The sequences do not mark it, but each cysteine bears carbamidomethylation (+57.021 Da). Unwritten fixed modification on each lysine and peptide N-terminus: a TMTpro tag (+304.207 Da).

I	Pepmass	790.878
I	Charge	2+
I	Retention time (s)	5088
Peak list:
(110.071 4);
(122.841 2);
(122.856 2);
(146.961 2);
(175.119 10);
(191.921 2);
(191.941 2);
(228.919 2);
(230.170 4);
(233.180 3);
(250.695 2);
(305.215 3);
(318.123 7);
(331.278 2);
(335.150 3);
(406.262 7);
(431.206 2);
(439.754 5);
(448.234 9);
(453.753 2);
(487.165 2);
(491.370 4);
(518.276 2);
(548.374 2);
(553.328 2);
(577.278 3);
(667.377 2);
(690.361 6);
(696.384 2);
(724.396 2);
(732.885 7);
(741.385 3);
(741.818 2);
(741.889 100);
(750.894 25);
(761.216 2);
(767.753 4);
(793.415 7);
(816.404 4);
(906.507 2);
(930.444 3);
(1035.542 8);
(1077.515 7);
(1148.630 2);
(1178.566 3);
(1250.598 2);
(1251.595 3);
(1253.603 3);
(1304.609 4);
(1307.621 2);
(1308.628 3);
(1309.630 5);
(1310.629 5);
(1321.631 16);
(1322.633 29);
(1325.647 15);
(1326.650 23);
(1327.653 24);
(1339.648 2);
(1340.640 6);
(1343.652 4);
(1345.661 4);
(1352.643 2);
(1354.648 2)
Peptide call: TFNGS[Phospho]IELCR (confidence 0.99)
Modified residues: phosphorylation on S5
Formula: C58[13C]7H107N16[15N]2O23PS
Calculated mass: 1579.7390 Da
Bond coverage: 9 of 9
Source protein: Rho guanine nucleotide exchange factor 2 (Arhgef2, Q60875)
Protein's organism: Mus musculus
Annotated peaks:
175.119	y(1)+
335.150	y(2)+
448.234	y(3)+
577.278	y(4)+
690.361	y(5)+
406.262	b(1)+
553.328	b(2)+
667.377	b(3)+
724.396	b(4)+
318.123	y(2)-NH3+
431.206	y(3)-NH3+
816.404	y(7)-H3PO4+
930.444	y(8)-H3PO4+
1077.515	y(9)-H3PO4+
793.415	b(5)-H3PO4+
906.507	b(6)-H3PO4+
1035.542	b(7)-H3PO4+
1148.630	b(8)-H3PO4+
741.889	p-H3PO4++
305.215	cleaved tag

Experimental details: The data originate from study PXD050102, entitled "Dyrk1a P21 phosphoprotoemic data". Taxon: Mus musculus. Recorded for this sample: material: whole brain; time: postnatal day 21; extract: phosphopeptide immunoaffinity enrichment. The protease here was trypsin. Spectra were acquired by HCD fragmentation; the instrument was Orbitrap Fusion.